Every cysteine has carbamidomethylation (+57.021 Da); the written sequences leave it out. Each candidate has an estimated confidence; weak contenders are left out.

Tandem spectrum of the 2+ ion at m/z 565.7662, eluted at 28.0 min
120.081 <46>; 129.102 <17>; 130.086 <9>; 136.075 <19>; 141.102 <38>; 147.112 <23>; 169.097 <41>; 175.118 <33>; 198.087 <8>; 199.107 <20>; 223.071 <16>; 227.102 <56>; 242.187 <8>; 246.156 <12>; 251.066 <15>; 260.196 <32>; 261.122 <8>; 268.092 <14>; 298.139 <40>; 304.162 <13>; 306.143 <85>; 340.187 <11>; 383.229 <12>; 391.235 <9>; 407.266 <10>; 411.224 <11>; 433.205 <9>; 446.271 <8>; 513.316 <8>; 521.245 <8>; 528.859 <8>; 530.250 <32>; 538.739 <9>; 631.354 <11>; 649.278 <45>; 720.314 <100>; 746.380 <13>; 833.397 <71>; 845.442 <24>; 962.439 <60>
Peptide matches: {"APEIASEEER": 0.99}
PTMs: none | Share of listed intensity explained: 59% | Neutral mass: 1129.518 Da | Cleavage: one end was not made by the enzyme | Residues whose order the peaks leave open: S6-E7
Annotated peaks: 720.31 y6, 833.40 y7, 962.44 y8, 227.10 int. PE, 649.28 y5, 169.10 b2, 298.14 b3, 141.10 a2, 175.12 y1, 530.25 y9++, 199.11 int. PE-CO, 304.16 y2, 383.23 a4, 411.22 b4, 340.19 int. PEI, 433.21 y3, 521.25 y9-H2O++

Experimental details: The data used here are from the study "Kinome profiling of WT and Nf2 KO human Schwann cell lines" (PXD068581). The sample material stems from Homo sapiens. Recorded for this sample: strain: hTERT ipn02.3 2lambda Schwann cell line; material: cultured Schwann cells; genotype: NF2 knockout; clone: NF2 knockout clone 3; medium: DMEM with 10% fetal bovine serum; extract: multiplexed kinase inhibitor bead (MIB) enrichment. Digestion: trypsin. Instrument = Q Exactive HF; fragmentation = HCD.